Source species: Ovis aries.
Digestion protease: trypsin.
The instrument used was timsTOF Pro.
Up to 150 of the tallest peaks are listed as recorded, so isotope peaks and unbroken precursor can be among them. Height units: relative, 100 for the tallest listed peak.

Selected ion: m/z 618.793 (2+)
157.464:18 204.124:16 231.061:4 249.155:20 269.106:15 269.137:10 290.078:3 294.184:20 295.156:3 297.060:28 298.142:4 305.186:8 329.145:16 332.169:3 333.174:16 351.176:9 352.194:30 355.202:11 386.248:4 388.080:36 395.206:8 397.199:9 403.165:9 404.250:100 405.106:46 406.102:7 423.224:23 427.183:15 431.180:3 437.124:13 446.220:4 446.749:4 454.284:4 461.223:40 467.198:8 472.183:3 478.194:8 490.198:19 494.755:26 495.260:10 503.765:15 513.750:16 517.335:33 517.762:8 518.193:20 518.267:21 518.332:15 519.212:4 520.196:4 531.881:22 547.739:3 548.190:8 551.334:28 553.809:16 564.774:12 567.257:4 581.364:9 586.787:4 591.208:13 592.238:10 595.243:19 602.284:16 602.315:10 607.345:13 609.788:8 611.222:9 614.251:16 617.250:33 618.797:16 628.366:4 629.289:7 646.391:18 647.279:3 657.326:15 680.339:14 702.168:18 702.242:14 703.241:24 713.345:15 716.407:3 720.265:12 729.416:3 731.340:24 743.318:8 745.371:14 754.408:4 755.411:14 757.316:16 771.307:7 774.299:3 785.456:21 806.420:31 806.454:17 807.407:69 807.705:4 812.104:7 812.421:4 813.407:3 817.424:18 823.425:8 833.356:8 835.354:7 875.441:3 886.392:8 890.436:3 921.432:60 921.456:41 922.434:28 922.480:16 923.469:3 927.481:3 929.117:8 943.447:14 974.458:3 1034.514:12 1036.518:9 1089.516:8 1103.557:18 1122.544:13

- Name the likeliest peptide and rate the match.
  N(+0.98)SLDC(+57.02)EIVSAK (98%)

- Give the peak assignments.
  298.142,b3-H2O
305.186,y3
403.165,internal-C(+57.02)EI
404.250,y4
405.106,internal-DC(+57.02)E
431.180,b4
461.223,y8++
517.335,y5
517.762,y9++
518.193,internal-LDC(+57.02)E
591.208,b5
609.788,parent-H2O++
618.797,parent++
628.366,y6-H2O
702.242,b6-H2O
720.265,b6
806.420,y7
921.432,y8
922.434,y8 isotope
1034.514,y9
1103.557,y10-H2O